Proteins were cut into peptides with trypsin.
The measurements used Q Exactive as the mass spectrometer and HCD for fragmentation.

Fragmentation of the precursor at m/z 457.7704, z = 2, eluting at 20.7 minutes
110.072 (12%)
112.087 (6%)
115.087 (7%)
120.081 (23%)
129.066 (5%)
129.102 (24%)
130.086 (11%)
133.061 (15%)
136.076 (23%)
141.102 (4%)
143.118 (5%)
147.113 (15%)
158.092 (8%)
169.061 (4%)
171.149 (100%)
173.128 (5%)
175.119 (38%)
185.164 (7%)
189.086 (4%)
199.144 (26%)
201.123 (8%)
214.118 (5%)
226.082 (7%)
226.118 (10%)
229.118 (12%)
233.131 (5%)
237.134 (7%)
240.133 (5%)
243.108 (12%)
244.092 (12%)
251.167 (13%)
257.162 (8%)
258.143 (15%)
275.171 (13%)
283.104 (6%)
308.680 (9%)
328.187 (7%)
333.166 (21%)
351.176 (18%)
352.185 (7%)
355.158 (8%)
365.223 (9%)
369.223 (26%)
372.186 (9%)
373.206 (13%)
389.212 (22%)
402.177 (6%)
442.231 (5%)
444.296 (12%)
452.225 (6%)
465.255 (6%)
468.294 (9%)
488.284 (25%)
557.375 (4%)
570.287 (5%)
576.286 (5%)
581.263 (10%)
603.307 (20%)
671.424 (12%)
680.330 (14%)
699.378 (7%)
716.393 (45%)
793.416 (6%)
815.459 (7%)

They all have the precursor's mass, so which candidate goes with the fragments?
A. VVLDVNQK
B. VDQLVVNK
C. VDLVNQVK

Option A.

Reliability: high
Ions assigned:
147.113,y_1
275.171,y_2
389.212,y_3
488.284,y_4
603.307,y_5
716.393,y_6
815.459,y_7
199.144,b_2
129.102,y_1-H2O
130.086,y_1-NH3
257.162,y_2-H2O
258.143,y_2-NH3
372.186,y_3-NH3
171.149,a_2
328.187,int(VLD)
442.231,int(LDVN)